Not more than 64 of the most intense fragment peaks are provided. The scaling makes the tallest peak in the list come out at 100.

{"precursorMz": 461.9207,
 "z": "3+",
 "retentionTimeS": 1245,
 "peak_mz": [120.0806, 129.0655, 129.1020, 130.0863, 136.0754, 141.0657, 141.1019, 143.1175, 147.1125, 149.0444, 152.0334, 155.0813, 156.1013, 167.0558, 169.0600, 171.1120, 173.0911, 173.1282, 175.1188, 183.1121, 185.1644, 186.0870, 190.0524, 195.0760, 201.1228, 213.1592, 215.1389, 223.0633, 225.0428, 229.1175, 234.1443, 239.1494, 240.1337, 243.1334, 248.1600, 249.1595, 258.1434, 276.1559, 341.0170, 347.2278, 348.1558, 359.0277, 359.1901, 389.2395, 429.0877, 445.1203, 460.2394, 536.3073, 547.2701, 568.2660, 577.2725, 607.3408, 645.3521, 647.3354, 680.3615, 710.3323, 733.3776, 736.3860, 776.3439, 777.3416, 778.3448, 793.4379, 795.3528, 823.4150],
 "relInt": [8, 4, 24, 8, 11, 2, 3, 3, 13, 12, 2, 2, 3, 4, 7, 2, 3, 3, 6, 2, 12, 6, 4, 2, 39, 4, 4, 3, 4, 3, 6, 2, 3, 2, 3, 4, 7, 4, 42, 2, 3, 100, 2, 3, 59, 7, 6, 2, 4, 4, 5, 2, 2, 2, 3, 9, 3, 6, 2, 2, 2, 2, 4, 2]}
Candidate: KQPPESQELLSK
Confidence: 90%
Other candidates: n/a
Mass error: -0.2 ppm | Share of listed intensity explained: 13% | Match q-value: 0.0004 | Neutral mass: 1382.740 Da | Order not shown by the fragments: K1-L9
Marked peaks: 120.08 = b2-18^2, 129.10 = y1-18, 130.09 = y1-17, 147.11 = y1, 234.14 = y2, 239.15 = b2-18, 240.13 = b2-17, 347.23 = y3

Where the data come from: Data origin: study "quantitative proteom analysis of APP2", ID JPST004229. Species sampled: Arabidopsis thaliana. Digest: trypsin. Mass spectrometer Orbitrap Exploris 480, fragmentation HCD.